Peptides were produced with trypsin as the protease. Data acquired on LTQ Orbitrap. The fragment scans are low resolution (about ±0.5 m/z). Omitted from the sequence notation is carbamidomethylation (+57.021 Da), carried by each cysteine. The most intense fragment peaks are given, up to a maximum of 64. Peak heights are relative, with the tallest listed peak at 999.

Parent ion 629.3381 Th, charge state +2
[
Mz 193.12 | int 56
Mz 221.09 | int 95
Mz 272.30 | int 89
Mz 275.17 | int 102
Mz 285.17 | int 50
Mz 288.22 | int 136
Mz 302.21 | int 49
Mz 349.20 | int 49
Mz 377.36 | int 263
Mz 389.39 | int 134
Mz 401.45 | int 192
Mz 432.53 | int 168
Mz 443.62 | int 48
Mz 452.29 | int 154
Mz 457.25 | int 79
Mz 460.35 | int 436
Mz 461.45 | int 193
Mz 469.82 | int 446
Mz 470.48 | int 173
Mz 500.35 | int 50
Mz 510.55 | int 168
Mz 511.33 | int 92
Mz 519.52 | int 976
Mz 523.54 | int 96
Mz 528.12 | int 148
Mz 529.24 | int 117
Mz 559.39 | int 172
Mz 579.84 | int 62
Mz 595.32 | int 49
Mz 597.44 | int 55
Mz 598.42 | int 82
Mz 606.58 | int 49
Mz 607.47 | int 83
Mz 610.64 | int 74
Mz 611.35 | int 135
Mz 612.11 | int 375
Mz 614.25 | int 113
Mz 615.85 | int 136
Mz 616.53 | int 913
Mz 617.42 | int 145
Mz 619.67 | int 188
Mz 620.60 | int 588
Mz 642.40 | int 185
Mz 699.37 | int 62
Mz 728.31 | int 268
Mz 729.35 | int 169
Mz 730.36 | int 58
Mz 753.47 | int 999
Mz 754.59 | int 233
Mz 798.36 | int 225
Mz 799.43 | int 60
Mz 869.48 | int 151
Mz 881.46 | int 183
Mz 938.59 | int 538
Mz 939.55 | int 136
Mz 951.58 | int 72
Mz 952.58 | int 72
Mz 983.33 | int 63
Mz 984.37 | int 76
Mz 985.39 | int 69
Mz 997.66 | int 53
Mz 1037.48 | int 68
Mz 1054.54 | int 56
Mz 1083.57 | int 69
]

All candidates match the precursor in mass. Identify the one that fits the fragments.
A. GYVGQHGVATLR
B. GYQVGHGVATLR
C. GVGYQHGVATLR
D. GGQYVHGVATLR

A - GYVGQHGVATLR.

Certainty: 99%
Annotation:
  193.12 a2
  221.09 b2
  288.22 y2
  302.21 b3-H2O
  349.20 a4
  377.36 b4 or y7 2+
  389.39 y3
  460.35 y4
  469.82 y9 2+
  519.52 y10 2+
  559.39 y5
  598.42 y6-H2O
  616.53 y6
  617.42 y6 iso1
  620.60 precursor-H2O 2+
  642.40 b6
  699.37 b7
  753.47 y7
  754.59 y7 iso1
  798.36 b8
  799.43 b8 iso1
  869.48 b9
  881.46 y8
  938.59 y9
  939.55 y9 iso1
  1083.57 b11